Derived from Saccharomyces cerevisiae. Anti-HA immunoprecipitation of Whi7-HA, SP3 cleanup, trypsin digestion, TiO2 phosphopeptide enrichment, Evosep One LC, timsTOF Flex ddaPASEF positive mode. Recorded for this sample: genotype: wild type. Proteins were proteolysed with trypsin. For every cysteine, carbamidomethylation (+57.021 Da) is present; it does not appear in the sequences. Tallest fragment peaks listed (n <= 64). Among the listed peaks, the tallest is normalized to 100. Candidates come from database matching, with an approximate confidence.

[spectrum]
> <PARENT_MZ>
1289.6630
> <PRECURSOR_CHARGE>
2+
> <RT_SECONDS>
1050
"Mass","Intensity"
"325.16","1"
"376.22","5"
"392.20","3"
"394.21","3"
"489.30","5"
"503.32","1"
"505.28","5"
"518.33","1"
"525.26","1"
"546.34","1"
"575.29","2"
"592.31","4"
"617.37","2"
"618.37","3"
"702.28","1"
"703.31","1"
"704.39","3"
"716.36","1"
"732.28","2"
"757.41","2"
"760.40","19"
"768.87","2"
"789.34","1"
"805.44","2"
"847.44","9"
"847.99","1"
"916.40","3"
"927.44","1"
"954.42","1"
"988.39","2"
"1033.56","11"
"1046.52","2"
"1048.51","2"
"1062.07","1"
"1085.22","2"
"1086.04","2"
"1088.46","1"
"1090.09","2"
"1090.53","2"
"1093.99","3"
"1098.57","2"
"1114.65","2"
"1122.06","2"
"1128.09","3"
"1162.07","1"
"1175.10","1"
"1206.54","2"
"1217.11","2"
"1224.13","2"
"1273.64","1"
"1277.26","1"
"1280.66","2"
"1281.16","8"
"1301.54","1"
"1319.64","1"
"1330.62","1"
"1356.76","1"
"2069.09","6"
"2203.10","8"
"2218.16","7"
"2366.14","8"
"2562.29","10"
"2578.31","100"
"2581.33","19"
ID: LVYLGASTDILNLDNESPASIMNK (0.99)
Mods: none | Precursor mass error: +4.6 ppm | Bonds covered: 13 of 23 | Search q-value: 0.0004
Marked peaks: y_3 +MNK (392.20) | y_4 +I (505.28) | y_5 +S (592.31) | y_7 +PA (760.40) | y_8 +S (847.44) | y_10 +NE (1090.53) | y_21 (2203.10) | y_22 +Y (2366.14) | b_3 +LVY (376.22) | b_4 +L (489.30) | b_6 +GA (617.37) | b_7 +S (704.39) | b_8 +T (805.44) | b_10 +DI (1033.56) | y_5-NH3 (575.29) | y_23-H2O++ (1224.13) | b_13-NH3 (1356.76) | prec-H2O++ (1280.66) | prec-NH3++ (1281.16) | prec (2578.31)